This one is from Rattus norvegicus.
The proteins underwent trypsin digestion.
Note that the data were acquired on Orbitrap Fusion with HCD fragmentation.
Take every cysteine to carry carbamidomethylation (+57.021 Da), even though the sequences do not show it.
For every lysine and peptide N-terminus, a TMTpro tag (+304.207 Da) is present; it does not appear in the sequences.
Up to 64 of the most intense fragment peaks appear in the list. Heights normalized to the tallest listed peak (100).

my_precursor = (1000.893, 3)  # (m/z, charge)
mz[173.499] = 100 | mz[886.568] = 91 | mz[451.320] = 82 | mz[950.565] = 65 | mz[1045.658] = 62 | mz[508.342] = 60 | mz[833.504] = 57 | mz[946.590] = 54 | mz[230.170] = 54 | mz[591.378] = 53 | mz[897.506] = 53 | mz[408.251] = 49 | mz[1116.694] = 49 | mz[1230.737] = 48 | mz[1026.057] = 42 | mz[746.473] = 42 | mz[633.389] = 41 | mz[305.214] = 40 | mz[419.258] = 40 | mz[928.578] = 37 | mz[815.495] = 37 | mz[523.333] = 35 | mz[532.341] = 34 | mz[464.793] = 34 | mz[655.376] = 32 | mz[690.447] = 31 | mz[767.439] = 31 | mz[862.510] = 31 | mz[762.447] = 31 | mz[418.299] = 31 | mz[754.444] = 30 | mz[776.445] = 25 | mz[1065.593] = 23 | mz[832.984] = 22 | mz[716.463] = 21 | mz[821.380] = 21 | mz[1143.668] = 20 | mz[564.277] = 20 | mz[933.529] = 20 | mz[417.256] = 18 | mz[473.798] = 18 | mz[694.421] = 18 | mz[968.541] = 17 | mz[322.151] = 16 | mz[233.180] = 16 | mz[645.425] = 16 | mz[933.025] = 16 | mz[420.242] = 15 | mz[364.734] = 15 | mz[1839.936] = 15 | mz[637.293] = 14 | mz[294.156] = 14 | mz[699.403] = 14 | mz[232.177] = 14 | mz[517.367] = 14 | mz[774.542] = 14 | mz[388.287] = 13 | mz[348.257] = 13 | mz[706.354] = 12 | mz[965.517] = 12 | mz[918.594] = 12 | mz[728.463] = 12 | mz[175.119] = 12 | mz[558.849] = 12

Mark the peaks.
  305.214 intact tag
  322.151 int PSH
  419.258 b1
  451.320 y1
  508.342 y2
  532.341 b2
  564.277 int PSHLE
  591.378 y3-CH4SO
  633.389 b3
  655.376 y3
  690.447 y4-CH4SO
  728.463 b4-H2O
  746.473 b4
  754.444 y4
  767.439 b12-H2O++
  776.445 b12++
  815.495 b5-H2O
  832.984 b13++
  833.504 b5
  886.568 y6-CH4SO
  897.506 b14++
  918.594 a6
  928.578 b6-H2O
  933.025 b15++
  933.529 b15++ isotope
  946.590 b6
  950.565 y6
  968.541 b16++
  1026.057 b17++
  1045.658 b7
  1065.593 y7
  1116.694 b8
  1143.668 y9-CH4SO
  1230.737 b9

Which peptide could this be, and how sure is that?
NITLSLVANPSHLEAADPVVM(+15.99)GK - confident, 99%

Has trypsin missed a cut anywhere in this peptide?
Zero.

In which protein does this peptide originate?
2-oxoglutarate dehydrogenase complex component E1 (Ogdh, Q5XI78), residues 365 to 387.